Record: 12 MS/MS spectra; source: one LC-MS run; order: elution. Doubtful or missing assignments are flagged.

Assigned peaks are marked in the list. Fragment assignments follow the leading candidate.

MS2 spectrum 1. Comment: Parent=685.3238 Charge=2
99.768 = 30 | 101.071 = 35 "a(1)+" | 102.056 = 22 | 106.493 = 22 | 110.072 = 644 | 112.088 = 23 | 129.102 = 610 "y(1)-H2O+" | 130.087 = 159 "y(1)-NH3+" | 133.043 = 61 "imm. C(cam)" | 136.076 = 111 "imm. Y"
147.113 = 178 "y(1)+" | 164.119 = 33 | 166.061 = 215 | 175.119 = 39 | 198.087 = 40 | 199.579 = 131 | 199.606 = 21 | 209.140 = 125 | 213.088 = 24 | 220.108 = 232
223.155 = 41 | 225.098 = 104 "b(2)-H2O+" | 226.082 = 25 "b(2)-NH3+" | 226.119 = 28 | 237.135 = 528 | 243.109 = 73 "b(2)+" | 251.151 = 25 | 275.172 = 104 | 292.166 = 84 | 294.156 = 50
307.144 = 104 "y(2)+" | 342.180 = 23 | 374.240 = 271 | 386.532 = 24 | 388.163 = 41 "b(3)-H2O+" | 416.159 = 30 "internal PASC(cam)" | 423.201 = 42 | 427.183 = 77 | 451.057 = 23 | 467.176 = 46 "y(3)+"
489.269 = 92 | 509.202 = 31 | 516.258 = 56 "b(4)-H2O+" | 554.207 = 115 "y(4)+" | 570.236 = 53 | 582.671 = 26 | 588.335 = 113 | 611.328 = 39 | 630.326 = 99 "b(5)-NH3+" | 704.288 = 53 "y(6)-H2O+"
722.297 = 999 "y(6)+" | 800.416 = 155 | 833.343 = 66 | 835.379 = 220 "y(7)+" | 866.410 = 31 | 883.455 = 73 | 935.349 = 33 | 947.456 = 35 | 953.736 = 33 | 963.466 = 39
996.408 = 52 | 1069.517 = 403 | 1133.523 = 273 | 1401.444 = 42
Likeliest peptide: QNYKIPASC(cam)C(cam)K selected as M+1
Probability: 0.99
Other candidates: none
Bonds covered: 7 of 10 | Neutral mass: 1368.633 Da (M+1 peak)

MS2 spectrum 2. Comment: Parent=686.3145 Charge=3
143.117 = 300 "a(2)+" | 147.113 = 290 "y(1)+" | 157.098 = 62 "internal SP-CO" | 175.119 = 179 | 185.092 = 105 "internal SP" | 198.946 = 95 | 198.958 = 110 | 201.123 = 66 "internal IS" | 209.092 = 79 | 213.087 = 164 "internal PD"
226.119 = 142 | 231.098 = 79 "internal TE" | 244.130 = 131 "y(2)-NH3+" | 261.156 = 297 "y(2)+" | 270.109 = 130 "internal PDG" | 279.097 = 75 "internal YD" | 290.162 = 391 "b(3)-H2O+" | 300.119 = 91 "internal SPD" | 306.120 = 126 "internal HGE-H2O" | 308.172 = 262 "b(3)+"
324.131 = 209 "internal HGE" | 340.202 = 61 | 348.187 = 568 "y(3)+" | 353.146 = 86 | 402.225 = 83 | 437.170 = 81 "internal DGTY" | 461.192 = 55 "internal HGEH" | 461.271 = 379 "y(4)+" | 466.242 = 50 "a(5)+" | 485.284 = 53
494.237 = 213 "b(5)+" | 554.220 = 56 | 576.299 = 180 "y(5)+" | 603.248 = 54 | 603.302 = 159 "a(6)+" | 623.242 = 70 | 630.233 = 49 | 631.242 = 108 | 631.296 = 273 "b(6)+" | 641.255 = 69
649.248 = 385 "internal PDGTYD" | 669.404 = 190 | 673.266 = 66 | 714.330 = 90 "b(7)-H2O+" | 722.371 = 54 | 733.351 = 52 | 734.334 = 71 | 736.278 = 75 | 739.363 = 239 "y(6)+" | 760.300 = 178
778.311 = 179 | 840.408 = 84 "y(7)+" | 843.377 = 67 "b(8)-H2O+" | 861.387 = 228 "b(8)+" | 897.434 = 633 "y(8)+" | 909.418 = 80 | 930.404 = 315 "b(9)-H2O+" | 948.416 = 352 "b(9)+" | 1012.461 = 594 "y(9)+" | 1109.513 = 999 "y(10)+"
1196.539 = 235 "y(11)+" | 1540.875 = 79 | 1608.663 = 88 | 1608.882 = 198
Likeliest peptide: GLHGEHTESPDGTYDISNK
Probability: 0.75
Other candidates: none
Neutral mass: 2055.922 Da

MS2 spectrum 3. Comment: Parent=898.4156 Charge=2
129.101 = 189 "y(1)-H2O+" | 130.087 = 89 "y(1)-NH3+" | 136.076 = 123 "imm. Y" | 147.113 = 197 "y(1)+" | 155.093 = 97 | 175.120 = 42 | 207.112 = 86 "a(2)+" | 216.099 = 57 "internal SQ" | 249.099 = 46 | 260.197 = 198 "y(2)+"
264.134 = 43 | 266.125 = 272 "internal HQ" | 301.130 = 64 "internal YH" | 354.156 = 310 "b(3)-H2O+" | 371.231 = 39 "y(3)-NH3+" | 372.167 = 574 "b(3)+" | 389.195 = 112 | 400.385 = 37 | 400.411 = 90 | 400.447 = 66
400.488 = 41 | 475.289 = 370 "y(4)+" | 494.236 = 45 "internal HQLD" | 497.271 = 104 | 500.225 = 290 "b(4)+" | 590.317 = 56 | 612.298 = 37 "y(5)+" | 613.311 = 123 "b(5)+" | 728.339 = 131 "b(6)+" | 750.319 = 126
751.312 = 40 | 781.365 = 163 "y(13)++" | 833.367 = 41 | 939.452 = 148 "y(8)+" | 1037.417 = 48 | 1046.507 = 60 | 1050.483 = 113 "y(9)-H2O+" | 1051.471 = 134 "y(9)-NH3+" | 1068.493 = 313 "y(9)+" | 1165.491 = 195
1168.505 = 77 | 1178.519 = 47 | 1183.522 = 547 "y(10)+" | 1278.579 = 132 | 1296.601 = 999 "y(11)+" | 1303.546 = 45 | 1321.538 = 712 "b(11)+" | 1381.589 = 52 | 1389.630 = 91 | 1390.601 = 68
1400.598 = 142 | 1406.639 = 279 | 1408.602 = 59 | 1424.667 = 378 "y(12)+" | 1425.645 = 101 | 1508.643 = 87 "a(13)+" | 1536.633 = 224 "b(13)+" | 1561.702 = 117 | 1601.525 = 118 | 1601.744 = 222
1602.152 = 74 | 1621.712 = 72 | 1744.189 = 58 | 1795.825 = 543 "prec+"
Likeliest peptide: AYHQLDENNVDSQLK with a sodium ion in place of a proton (+21.982 Da); the site is not settled
Probability: 0.90
Other candidates: none
Neutral mass: 1794.817 Da

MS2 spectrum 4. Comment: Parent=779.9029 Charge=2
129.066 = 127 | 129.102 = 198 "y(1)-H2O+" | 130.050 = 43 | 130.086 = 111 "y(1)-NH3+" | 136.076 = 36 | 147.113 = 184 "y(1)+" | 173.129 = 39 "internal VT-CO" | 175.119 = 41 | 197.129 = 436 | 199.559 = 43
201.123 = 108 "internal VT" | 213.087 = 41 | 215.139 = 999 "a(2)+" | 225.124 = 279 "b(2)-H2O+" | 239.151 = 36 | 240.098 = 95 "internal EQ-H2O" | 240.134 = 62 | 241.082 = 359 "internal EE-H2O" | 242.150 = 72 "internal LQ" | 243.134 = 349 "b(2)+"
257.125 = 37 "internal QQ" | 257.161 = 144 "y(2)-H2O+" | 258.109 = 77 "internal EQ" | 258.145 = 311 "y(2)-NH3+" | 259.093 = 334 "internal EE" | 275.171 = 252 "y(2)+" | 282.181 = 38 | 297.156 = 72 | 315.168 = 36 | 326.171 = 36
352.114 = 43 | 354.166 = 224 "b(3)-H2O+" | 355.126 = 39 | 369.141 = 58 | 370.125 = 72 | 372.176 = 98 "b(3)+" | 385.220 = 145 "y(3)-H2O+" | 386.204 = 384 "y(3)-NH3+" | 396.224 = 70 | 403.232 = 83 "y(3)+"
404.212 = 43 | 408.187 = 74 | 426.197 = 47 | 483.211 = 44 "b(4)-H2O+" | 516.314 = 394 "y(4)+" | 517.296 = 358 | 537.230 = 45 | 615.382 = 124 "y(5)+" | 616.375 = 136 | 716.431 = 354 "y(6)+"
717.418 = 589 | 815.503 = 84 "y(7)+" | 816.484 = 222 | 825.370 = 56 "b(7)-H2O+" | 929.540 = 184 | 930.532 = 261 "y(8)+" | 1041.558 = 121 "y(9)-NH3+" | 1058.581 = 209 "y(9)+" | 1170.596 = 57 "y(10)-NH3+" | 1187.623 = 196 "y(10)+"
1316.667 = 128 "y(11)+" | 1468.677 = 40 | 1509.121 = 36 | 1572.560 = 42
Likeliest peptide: ELEEQN(deam)VTVLQQK
Probability: 0.85
Other candidates: ELEEQ(deam)NVTVLQQK, probability 0.15
Too few site-determining ions to place the modification firmly.
Bonds covered: 11 of 12 | Neutral mass: 1557.791 Da

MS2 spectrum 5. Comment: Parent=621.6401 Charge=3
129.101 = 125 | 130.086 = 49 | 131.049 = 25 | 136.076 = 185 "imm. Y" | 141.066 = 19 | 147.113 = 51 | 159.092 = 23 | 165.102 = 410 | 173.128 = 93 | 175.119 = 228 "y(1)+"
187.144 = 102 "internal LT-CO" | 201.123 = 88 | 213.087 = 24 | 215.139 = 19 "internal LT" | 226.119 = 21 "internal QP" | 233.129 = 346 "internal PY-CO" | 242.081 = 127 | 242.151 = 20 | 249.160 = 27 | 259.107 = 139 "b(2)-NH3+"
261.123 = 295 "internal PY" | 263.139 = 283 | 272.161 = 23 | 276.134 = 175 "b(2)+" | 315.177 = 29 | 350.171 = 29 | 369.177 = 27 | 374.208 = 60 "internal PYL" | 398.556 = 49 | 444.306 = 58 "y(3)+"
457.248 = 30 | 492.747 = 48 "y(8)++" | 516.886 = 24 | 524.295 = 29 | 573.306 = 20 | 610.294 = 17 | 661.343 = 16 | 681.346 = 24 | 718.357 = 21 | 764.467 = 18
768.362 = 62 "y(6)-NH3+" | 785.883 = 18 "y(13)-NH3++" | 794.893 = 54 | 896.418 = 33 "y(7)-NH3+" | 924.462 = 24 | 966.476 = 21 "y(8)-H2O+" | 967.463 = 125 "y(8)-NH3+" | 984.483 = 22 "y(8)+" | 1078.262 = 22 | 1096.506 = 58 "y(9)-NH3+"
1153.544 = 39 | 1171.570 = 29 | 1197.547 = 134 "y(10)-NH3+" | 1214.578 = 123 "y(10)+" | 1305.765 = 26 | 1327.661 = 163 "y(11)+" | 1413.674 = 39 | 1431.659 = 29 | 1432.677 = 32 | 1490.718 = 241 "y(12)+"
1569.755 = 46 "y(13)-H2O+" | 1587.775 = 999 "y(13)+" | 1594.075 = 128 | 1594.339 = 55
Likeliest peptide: FQPYLTEAQEN(-nh3)DLRR
Probability: 0.70
Other candidates: none
Neutral mass: 1861.898 Da

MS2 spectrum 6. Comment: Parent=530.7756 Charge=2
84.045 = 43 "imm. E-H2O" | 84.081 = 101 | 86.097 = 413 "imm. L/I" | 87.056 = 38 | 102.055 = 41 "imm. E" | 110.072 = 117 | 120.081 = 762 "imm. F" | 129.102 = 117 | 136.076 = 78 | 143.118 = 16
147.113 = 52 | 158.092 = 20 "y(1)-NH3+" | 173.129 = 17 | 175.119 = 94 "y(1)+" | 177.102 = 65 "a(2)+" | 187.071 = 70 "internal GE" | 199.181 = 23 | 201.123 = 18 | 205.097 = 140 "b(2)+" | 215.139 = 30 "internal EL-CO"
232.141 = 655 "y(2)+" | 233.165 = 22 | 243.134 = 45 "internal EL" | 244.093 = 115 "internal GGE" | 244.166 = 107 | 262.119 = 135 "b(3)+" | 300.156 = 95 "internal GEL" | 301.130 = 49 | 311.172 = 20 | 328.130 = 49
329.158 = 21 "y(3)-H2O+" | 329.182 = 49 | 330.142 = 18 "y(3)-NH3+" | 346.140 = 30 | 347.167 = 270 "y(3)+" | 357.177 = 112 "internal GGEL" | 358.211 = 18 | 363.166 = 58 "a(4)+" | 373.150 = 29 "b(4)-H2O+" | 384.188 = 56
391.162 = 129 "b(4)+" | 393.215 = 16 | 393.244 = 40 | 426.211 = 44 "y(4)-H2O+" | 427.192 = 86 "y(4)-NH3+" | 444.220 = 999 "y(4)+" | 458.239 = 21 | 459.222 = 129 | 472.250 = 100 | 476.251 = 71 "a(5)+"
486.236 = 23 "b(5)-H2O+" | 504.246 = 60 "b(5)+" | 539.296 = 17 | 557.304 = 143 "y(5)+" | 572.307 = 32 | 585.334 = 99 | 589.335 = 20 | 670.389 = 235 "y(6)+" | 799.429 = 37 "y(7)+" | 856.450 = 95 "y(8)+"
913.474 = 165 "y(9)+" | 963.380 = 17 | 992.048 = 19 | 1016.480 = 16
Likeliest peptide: FGGELIPN(deam)GR
Probability: 0.99
Other candidates: none
Bonds covered: 9 of 9 | Neutral mass: 1059.537 Da

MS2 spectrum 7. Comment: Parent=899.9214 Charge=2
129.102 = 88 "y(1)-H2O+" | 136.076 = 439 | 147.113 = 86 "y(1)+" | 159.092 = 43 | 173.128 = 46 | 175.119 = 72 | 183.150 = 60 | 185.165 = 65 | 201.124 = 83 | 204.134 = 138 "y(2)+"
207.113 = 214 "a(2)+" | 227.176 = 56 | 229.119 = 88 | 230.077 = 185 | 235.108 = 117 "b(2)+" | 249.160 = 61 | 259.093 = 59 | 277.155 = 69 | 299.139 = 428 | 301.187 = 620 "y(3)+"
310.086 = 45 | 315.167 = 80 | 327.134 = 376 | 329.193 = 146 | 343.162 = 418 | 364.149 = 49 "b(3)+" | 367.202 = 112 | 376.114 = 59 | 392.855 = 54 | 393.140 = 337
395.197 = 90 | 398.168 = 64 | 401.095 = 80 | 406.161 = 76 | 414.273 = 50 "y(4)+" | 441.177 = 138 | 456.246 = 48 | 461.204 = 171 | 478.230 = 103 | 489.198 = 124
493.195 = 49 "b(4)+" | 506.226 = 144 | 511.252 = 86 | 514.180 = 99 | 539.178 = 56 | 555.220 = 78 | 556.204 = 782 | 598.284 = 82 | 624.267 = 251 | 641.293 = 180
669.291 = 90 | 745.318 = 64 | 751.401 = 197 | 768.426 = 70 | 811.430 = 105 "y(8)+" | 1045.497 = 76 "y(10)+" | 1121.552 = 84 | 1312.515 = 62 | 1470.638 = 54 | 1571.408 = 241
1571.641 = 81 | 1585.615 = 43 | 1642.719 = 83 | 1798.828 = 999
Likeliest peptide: SFEEFLM(ox)SPDANIPGK selected as M+1
Probability: 0.99
Other candidates: none
Bonds covered: 9 of 15 | Neutral mass: 1797.828 Da (M+1 peak)

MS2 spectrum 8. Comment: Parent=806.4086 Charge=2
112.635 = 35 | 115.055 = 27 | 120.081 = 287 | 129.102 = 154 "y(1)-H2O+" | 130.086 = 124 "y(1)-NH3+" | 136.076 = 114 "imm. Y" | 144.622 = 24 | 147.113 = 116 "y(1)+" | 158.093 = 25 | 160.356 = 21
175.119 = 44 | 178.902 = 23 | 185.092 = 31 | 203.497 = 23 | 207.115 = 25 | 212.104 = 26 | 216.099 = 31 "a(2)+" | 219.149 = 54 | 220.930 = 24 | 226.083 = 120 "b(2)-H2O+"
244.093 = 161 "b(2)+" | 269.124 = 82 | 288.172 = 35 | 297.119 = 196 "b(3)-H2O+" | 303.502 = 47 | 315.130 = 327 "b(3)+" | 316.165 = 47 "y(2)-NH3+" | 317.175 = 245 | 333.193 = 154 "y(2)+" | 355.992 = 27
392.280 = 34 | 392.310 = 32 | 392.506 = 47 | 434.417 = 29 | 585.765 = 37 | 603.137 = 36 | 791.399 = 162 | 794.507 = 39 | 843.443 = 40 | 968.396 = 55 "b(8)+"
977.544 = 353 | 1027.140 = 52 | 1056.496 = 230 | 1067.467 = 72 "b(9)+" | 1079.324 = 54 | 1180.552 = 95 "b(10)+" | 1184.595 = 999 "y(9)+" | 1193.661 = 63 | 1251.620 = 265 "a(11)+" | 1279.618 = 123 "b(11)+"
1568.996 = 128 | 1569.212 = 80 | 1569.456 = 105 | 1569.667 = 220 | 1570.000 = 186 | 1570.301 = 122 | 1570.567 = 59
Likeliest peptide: ENAIPEYEVLVWK, carrying a sodium ion in place of a proton (+21.982 Da) at an undetermined site
Probability: 0.90
Other candidates: none
Neutral mass: 1610.803 Da

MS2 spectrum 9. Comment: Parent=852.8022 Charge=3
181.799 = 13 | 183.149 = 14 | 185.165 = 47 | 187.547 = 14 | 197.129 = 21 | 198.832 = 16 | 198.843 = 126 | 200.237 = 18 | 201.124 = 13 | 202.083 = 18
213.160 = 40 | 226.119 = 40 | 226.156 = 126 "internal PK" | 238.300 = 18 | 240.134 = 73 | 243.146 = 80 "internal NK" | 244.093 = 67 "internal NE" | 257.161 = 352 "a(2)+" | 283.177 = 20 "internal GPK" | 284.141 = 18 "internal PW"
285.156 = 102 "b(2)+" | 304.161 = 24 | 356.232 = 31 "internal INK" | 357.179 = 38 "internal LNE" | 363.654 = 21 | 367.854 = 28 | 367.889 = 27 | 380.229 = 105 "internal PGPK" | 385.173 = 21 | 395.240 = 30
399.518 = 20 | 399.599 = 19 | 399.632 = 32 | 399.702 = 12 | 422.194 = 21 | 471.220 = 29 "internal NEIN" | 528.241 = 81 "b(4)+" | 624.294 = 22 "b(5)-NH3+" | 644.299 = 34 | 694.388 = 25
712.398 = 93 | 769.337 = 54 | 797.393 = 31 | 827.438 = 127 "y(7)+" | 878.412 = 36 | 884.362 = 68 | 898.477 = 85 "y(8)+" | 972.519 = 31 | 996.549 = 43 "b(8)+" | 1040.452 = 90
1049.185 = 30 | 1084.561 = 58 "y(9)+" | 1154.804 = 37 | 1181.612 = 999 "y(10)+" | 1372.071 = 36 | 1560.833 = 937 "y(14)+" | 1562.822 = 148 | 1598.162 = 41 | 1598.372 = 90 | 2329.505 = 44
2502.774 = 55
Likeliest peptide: (cam)-NLNEINKIPGPKPWALTFSFGR
Probability: 0.35
Other candidates: none
Neutral mass: 2555.385 Da

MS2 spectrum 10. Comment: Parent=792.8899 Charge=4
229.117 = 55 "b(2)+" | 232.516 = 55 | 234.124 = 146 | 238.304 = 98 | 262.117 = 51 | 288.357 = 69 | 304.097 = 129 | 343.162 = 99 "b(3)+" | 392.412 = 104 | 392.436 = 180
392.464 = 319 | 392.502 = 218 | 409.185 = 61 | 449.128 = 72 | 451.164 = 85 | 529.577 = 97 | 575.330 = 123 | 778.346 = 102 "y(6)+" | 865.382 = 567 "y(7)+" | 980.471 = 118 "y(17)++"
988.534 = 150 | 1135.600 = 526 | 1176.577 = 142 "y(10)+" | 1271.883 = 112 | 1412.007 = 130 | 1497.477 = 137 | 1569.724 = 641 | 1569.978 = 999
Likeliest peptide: LDNLFN(deam)SYAGLHGFIESLPTLSSEC(cam)NIR
Probability: 0.40
Other candidates: LDNLFNSYAGLHGFIESLPTLSSEC(cam)NIR selected as M+1, probability 0.10; LDN(deam)LFNSYAGLHGFIESLPTLSSEC(cam)NIR, probability 0.05
Either deamidation, or the instrument picked a heavier isotope.
Neutral mass: 3167.530 Da

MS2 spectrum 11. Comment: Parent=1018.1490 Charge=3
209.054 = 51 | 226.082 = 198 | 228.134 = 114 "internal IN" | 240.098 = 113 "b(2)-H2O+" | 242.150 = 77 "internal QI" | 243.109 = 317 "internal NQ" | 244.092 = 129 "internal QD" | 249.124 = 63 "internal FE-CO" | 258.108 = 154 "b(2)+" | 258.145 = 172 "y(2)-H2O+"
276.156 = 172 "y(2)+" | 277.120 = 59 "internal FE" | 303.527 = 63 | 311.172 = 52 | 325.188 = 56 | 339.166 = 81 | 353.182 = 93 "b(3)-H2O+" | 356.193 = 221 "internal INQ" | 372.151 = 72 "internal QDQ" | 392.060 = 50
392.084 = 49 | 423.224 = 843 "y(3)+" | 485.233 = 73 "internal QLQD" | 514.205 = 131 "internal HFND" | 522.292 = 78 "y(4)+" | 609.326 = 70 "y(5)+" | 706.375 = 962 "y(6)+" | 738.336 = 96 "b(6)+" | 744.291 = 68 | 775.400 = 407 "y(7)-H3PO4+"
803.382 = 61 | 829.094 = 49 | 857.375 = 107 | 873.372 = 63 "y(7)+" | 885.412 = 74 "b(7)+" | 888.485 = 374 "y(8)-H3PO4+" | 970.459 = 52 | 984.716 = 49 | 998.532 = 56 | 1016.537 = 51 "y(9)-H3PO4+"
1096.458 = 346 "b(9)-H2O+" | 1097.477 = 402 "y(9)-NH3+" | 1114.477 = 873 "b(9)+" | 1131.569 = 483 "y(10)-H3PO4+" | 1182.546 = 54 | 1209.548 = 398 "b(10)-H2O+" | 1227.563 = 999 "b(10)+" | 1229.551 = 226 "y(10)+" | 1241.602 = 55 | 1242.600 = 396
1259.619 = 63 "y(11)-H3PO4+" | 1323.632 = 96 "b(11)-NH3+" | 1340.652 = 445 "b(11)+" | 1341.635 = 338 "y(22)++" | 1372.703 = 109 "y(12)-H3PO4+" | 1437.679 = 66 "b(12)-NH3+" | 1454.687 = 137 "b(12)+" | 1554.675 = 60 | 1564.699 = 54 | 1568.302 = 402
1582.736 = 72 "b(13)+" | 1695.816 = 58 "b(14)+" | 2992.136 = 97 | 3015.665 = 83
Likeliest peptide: EQITEHFNDIINQLQDQLS(ph)PSVFEK
Probability: 0.99
Other candidates: none
Bonds covered: 17 of 24 | Neutral mass: 3051.425 Da

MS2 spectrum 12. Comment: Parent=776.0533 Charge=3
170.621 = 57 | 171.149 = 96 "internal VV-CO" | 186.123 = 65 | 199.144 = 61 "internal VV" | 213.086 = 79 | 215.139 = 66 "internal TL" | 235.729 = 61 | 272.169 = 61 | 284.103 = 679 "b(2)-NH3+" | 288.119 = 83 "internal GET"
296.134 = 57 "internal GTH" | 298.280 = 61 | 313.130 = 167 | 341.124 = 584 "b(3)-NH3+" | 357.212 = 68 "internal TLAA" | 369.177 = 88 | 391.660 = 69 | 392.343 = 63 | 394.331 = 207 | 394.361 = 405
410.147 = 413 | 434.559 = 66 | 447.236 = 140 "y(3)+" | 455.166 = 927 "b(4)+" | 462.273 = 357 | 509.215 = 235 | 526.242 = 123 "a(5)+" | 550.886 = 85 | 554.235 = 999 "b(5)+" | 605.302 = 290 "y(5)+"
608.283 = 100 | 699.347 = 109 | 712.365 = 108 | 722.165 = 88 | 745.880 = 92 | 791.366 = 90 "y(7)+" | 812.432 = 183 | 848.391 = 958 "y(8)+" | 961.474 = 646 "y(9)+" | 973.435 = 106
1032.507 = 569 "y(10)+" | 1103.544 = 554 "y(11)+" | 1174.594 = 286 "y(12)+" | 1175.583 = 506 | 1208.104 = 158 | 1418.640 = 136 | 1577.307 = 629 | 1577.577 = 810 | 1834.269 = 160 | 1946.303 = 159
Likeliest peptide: WNGN(-nh3)VVVGETLAAALGADGTHYK
Probability: 0.40
Other candidates: WN(-nh3)GNVVVGETLAAALGADGTHYK, probability 0.25
Too few site-determining ions to place the modification firmly.
Neutral mass: 2325.138 Da

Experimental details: Source species: Schistosoma mansoni. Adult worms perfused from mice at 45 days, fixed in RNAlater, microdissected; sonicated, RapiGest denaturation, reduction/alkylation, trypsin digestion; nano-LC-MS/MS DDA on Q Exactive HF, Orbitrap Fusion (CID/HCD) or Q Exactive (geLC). Proteins were proteolysed with trypsin.